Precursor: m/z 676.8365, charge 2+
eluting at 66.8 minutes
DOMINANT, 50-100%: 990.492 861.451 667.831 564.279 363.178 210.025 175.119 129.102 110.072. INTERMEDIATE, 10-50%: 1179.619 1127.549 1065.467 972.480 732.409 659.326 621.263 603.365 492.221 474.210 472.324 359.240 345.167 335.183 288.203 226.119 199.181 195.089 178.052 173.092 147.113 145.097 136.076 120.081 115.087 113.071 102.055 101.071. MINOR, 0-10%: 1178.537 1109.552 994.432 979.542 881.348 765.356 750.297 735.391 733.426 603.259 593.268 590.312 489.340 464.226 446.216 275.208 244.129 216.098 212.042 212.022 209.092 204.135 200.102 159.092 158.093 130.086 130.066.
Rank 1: KN[-17.0265]HEEEMLALR
Assignment confidence: likely, 75%
Precursor neutral mass: 1351.658 Da
Peak annotations:
ion	m/z
y1 +R	175.119
y2 +L	288.203
y3 +A	359.240
y4 +L	472.324
y5 +M	603.365
y6 +E	732.409
y7 +E	861.451
y8 +E	990.492
y9 +H	1127.549
y9++	564.279
b2 +KN[-17.0265]	226.119
b3 +H	363.178
b4 +E	492.221
b5 +E	621.263
b7 +EM	881.348
b8 +L	994.432
b9 +A	1065.467
y1-NH3	158.093
y8-H2O	972.480
y9-H2O	1109.552
b2-NH3	209.092
b3-H2O	345.167
b4-H2O	474.210
a3	335.183
a4	464.226
a5	593.268
p-H2O++	667.831
immonium E	102.055
immonium H	110.072

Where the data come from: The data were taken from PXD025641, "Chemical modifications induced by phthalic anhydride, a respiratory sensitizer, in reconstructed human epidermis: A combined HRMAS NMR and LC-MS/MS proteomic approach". Sample from Homo sapiens. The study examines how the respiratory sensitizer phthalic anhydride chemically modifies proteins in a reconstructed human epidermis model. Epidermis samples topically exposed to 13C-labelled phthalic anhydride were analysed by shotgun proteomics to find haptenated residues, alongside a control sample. The sample: material: reconstructed human epidermis. Digestion protease: trypsin. Measured on Q Exactive HF.